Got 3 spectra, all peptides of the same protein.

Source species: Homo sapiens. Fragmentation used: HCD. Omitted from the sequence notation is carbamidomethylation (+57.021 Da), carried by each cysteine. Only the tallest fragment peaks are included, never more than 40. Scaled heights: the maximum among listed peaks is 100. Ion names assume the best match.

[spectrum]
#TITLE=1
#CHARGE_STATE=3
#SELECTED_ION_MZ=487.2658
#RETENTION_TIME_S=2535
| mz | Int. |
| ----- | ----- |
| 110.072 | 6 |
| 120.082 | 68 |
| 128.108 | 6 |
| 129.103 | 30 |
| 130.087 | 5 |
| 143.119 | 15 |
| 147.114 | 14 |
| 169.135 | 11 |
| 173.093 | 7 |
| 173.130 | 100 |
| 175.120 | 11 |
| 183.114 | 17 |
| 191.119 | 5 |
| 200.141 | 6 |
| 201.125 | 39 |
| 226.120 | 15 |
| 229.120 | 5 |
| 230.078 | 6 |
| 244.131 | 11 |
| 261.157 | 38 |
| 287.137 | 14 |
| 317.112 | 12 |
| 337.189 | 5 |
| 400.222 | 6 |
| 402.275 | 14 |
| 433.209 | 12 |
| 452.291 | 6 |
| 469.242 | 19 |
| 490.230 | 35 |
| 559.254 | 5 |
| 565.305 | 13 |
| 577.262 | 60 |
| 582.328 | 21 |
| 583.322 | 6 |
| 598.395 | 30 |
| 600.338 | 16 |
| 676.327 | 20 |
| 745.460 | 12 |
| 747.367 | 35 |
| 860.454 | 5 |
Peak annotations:
- y1, 147.114
- y2, 261.157
- y4, 433.209
- y5, 490.230
- y6, 577.262
- y7, 676.327
- y8, 747.367
- y9, 860.454
- b2, 201.125
- b6, 600.338
- y1-18, 129.103
- y1-17, 130.087
- y2-17, 244.131
- y6-18, 559.254
- b2-18, 183.114
- b5-18, 469.242
- b6-18, 582.328
- a2, 173.130
- int TA, 173.093
- int DN, 230.078
- int TAN, 287.137
- int SGGD, 317.112
- int ITAN, 400.222
Proposed peptide: SITANILAVSGGDNK 99%

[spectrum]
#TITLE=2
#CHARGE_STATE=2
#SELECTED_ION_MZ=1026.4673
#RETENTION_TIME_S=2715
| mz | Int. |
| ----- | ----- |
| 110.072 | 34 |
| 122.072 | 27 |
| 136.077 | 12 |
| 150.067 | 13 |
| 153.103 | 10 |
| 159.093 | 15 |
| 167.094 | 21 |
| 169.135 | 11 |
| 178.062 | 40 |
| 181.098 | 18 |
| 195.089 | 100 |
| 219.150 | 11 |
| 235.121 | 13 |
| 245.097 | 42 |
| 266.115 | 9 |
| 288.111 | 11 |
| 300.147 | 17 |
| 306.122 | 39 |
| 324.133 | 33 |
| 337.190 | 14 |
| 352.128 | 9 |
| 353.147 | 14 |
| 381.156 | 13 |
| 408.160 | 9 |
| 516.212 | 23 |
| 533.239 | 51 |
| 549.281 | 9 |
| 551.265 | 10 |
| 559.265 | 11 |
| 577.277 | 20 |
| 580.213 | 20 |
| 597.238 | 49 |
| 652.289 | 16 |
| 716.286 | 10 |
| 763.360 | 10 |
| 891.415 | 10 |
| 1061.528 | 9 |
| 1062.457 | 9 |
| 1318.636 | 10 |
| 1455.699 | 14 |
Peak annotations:
- y3, 353.147
- y5, 597.238
- y9, 1062.457
- b2, 195.089
- b3, 324.133
- b4, 381.156
- b6, 577.277
- b7, 763.360
- b8, 891.415
- b10, 1061.528
- b12, 1318.636
- b13, 1455.699
- y5-64, 533.239
- y5-17, 580.213
- b3-18, 306.122
- b6-18, 559.265
- a2, 167.094
- a6, 549.281
- int HP, 235.121
- int PM[Oxidation], 245.097
- int PM[Oxidation]Y, 408.160
- immonium H, 110.072
- immonium Y, 136.077
- immonium W, 159.093
Proposed peptide: GHEGPVWQVAWAHPM[Oxidation]YGN 99%

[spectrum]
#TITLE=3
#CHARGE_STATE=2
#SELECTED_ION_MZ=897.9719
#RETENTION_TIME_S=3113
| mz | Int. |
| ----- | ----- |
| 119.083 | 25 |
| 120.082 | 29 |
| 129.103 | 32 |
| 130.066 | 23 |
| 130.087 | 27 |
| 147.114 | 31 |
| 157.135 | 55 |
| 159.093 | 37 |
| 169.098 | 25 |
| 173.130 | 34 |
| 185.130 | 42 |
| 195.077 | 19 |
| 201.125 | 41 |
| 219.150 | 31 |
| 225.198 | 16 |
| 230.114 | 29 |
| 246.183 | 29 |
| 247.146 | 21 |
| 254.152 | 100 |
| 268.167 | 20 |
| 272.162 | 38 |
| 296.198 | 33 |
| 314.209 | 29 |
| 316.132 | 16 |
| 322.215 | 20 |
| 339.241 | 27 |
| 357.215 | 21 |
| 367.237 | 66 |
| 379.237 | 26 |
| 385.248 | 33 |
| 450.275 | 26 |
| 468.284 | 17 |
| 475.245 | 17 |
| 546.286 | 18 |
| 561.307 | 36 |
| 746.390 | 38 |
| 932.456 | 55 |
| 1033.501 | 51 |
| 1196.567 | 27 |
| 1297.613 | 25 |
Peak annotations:
- y1, 147.114
- y2, 246.183
- y4, 561.307
- y6, 746.390
- y8, 932.456
- y9, 1033.501
- y10, 1196.567
- y11, 1297.613
- b2, 185.130
- b3, 272.162
- b4, 385.248
- y1-18, 129.103
- y1-17, 130.087
- y3-18, 357.215
- b3-18, 254.152
- b4-18, 367.237
- a2, 157.135
- int IS-28, 173.130
- int IS, 201.125
- int ISL-18, 296.198
- int ISL, 314.209
- int WE, 316.132
- immonium W, 159.093
Proposed peptide: AISLLTYTGEGQWEVK 99%

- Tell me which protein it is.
  Protein SEC13 homolog (SEC13, P55735).

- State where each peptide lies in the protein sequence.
  GHEGPVWQVAWAHPMYGN (55-72), AISLLTYTGEGQWEVK (128-143), SITANILAVSGGDNK (271-285).

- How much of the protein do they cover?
  Of the 322 residues in the protein, the peptides cover 49, or 15%.